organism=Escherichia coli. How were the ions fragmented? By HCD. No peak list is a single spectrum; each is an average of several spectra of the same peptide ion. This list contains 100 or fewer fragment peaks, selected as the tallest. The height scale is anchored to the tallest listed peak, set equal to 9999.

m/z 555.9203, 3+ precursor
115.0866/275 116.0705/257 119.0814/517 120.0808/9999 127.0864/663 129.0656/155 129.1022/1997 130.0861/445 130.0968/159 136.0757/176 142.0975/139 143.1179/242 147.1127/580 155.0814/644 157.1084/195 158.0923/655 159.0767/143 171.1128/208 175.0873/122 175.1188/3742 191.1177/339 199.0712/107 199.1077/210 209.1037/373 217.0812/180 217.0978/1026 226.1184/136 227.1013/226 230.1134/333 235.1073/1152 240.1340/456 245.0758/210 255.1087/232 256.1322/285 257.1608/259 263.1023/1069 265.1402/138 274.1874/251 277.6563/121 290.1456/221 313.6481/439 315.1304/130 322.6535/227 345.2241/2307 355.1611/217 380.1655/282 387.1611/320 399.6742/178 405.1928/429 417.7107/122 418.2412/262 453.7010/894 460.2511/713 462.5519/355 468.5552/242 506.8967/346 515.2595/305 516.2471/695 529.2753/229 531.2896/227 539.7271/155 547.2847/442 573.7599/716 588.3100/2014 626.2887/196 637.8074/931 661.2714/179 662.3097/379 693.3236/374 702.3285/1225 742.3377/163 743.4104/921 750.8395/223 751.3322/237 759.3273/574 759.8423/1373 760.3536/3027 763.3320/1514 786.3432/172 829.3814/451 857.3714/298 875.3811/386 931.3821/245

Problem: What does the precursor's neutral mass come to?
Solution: Evaluating 3 × (m/z − 1.00728) gives 1664.739 Da.

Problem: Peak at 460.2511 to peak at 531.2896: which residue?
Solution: For a gap of 71.0385, the match is alanine (A), with residue mass 71.0371.

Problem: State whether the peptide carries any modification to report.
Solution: Yes. On the peptide: deamidation on N7.

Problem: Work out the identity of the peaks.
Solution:
* 175.1188 = y1 +R
* 274.1874 = y2 +V
* 345.2241 = y3 +A
* 460.2511 = y4 +D
* 531.2896 = y5 +A
* 588.3100 = y6 +G
* 760.3536 = y8 +GD
* 875.3811 = y9 +N(deam)
* 516.2471 = y10^2+ +R
* 573.7599 = y11^2+ +D
* 637.8074 = y12^2+ +K
* 702.3285 = y13^2+ +E
* 468.5552 = y13^3+
* 759.8423 = y14^2+ +D
* 506.8967 = y14^3+
* 263.1023 = b2 +FD
* 453.7010 = b7^2+
* 539.7271 = b9^2+ +GD
* 661.2714 = b12^2+ +GAD
* 157.1084 = y1-H2O
* 158.0923 = y1-NH3
* 257.1608 = y2-NH3
* 857.3714 = y9-H2O
* 693.3236 = y13-H2O^2+
* 750.8395 = y14-H2O^2+
* 751.3322 = y14-NH3^2+
* 235.1073 = a2
* 129.0656 = int(GA)
* 143.1179 = int(AV-CO)
* 171.1128 = int(AV)
* 217.0812 = int(DE-CO)
* 245.0758 = int(DE)
* 315.1304 = int(GADA)
* 387.1611 = int(DRN(deam))
* 515.2595 = int(KDRN(deam))
* 529.2753 = int(EKDR)
* 120.0808 = imm. F

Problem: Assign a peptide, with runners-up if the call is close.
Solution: FDEKDRN(deam)GDGADAVR [almost certain, 99%]